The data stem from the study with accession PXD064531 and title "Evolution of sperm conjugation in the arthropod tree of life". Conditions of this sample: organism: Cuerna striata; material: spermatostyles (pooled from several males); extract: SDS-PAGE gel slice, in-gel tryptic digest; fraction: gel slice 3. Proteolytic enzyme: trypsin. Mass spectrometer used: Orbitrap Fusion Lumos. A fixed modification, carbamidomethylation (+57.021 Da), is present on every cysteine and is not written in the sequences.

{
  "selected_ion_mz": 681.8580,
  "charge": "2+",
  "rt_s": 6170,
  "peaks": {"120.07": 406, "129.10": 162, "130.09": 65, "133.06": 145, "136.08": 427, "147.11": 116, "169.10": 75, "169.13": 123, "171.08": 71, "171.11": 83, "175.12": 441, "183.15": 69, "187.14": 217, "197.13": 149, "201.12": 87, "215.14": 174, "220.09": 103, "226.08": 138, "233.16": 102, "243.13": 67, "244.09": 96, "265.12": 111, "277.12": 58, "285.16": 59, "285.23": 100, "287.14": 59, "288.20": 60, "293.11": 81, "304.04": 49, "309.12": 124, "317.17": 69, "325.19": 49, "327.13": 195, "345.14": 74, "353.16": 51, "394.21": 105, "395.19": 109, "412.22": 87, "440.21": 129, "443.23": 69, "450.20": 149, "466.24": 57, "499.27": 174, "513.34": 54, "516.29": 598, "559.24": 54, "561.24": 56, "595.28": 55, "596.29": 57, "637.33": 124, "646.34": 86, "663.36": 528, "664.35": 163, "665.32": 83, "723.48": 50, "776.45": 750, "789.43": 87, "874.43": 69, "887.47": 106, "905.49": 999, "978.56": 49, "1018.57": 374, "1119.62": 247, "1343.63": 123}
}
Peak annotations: 175.12 y1 +R | 288.20 y2 +L | 516.29 y4 +PM | 663.36 y5 +F | 776.45 y6 +L | 905.49 y7 +E | 1018.57 y8 +L | 1119.62 y9 +T | 244.09 b2 +EN | 345.14 b3 +T | 499.27 y4-NH3 | 646.34 y5-NH3 | 887.47 y7-H2O | 226.08 b2-H2O | 327.13 b3-H2O | 440.21 b4-H2O | 187.14 internal TL-CO | 197.13 internal TL-H2O | 215.14 internal TL | 243.13 internal LE
Candidate peptides:
1. ENTLELFPMLR	99%
Modifications: none
Chemical formula: C61H99N15O18S
Monoisotopic mass: 1361.7013 Da
Explained intensity: 56%
Cleavages seen: 8 of 10
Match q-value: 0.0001
Source protein: Glycerol-3-phosphate dehydrogenase (g.43172, A0A1B6GDB3)
Precursor neutral mass: 1361.701 Da